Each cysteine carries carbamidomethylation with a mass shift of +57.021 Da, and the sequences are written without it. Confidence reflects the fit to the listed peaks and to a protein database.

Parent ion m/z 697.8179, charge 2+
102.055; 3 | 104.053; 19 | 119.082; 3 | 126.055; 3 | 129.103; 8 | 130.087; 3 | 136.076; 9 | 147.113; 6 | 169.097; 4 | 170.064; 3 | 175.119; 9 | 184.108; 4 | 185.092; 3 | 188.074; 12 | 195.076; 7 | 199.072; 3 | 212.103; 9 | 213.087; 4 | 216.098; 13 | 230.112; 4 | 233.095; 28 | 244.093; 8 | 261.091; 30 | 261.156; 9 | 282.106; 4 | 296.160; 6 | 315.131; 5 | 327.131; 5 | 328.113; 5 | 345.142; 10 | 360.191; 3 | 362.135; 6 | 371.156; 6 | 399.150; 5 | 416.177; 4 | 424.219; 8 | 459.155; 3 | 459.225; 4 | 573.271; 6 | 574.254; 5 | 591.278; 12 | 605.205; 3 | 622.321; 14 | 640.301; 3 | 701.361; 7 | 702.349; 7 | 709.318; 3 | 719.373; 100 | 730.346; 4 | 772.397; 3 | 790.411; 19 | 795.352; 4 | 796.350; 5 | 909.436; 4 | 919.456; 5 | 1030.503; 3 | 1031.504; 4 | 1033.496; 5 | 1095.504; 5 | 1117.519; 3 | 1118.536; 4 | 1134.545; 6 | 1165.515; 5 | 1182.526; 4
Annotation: 147.113 = y1 | 261.156 = y2 | 424.219 = y3 | 622.321 = y5 | 719.373 = y6 | 360.191 = y6++ | 790.411 = y7 | 919.456 = y8 | 1033.496 = y9 | 1134.545 = y10 | 261.091 = b2 | 362.135 = b3 | 129.103 = y1-H2O | 130.087 = y1-NH3 | 701.361 = y6-H2O | 702.349 = y6-NH3 | 772.397 = y7-H2O | 1117.519 = y10-NH3 | 459.155 = b4-NH3 | 233.095 = a2 | 169.097 = internal AP | 216.098 = internal TN | 244.093 = internal NE | 296.160 = internal PPT | 315.131 = internal NEA | 327.131 = internal ETN-H2O | 345.142 = internal ETN | 416.177 = internal TNEA | 459.225 = internal PPTY | 573.271 = internal PPTYN | 102.055 = Imm-E | 104.053 = Imm-M | 136.076 = Imm-Y
Putative IDs:
1. METNEAPPTYNK 99%
PTMs: none; Elemental formula: C59H91N15O22S; Mass error: +2.1 ppm; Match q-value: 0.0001; Protein match: V-type proton ATPase 116 kDa subunit a 1 (unc-32, P30628); Location: 391-402; Species: Caenorhabditis elegans; Precursor neutral mass: 1393.621 Da

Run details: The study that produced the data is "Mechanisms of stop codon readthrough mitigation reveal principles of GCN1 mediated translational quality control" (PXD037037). The study's record names Caenorhabditis elegans and Homo sapiens. Peptides were produced with trypsin as the protease. Spectra from Q Exactive HF, fragmentation method HCD.